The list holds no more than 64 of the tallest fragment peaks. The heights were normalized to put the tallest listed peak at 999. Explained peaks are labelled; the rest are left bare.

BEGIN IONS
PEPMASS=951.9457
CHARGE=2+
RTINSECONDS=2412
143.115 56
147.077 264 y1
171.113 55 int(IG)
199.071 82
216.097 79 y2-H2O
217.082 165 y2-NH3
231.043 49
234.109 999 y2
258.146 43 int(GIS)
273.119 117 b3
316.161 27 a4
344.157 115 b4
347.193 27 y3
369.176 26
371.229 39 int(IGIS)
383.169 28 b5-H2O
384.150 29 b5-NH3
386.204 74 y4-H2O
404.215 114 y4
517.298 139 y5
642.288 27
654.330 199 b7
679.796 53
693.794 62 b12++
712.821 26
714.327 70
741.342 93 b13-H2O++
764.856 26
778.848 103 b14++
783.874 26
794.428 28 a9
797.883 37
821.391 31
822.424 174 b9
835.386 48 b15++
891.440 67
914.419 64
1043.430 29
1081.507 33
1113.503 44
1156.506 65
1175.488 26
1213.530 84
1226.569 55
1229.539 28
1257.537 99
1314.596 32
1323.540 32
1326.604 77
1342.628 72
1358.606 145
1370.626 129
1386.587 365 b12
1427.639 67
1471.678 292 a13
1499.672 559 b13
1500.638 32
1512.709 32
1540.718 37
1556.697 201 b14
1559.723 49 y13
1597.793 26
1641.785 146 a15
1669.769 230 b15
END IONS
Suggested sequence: TGNAGPRPAC[Glutathione]GVIGISQ, probability 85%; else something else, probability 15%
PTMs: glutathionylation on C10
Calculated mass: 1901.8724 Da
Precursor error: +2.3 ppm
Share of listed intensity explained: 73%
Bond coverage: 9 of 16
Protein match: Superoxide dismutase [Cu-Zn] (SMACR_05035, A0A8S9A5J0)
Position in protein: 138-154
Residues whose order the peaks leave open: T1-N3, G5-R7, P8-A9, C10-V12

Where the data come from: The material is from Sordaria macrospora. Sample details: strain: R19027 (wild type); genotype: wild type; genome: PRJNA391581; material: mycelium; time: 7 days; medium: BMM liquid medium; method: trypsin digestion, pH 8. Cleavage enzyme: trypsin.